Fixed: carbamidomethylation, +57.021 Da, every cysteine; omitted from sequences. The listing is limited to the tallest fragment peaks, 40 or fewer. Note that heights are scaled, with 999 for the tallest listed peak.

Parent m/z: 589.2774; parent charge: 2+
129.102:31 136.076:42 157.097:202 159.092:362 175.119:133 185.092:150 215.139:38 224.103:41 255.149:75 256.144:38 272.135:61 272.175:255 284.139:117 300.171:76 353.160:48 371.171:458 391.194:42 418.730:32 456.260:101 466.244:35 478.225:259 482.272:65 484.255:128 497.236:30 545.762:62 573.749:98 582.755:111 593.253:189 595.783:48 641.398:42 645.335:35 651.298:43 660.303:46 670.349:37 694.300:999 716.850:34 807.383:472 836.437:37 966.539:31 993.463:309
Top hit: SPWITDSTDR (prob. 99%)
Chemical formula: C50H76N14O19
Calculated mass: 1176.5411 Da
Bond coverage: 8 of 9
Protein: CD44 antigen (CD44, P16070)
Species: Homo sapiens
Fragment annotation: y6 (694.300) | y7 (807.383) | b3 (371.171) | imm(W) (159.092) | y8 (993.463) | y4 (478.225) | internal-WI-CO (272.175) | a2 (157.097) | y5 (593.253) | b2 (185.092) | y1 (175.119) | b4 (484.255) | internal-PW (284.139) | a4 (456.260) | internal-WI (300.171) | y9^2 (545.762) | y2-H2O (272.135) | b3-H2O (353.160) | y3 (391.194) | internal-IT (215.139) | internal-PW-CO (256.144) | b4-H2O (466.244) | y8^2 (497.236)

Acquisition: The analysed material came from Homo sapiens. These are HCD spectra.